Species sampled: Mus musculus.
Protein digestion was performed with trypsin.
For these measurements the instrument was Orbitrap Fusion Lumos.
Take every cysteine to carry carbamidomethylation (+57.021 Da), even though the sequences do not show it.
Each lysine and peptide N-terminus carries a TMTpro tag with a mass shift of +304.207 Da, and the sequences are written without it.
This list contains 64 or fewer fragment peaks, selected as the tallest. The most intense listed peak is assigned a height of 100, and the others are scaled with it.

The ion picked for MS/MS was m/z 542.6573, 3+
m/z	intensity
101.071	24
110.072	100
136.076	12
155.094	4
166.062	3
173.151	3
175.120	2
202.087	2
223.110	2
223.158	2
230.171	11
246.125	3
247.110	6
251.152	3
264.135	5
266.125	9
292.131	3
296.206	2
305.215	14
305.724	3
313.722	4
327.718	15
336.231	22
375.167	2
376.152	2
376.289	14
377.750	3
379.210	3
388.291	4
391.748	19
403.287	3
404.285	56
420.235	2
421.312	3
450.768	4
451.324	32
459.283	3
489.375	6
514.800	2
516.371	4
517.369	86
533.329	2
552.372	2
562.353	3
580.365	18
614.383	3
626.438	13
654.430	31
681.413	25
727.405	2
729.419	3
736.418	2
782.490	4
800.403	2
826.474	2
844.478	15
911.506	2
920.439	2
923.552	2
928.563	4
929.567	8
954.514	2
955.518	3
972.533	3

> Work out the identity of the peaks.
451.324,y1 +K
580.365,y2 +E
681.413,y3 +T
844.478,y4 +Y
972.533,y5 +Q
404.285,b1 +V
517.369,b2 +I
654.430,b3 +H
327.718,b3^2+
782.490,b4 +Q
391.748,b4^2+
562.353,y2-H2O
826.474,y4-H2O
955.518,y5-NH3
514.800,b6-H2O^2+
376.289,a1
489.375,a2
626.438,a3
223.158,int IH-CO
251.152,int IH
264.135,int QY-CO
266.125,int HQ
292.131,int QY
379.210,int IHQ
101.071,immonium Q
110.072,immonium H
136.076,immonium Y
305.215,intact tag

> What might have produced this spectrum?
VIHQYTEK
Reliability: near certain, 99%
Runners-up: none in contention

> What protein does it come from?
Cytochrome P450 4X1 (Cyp4x1, Q6A152), residues 253 to 260.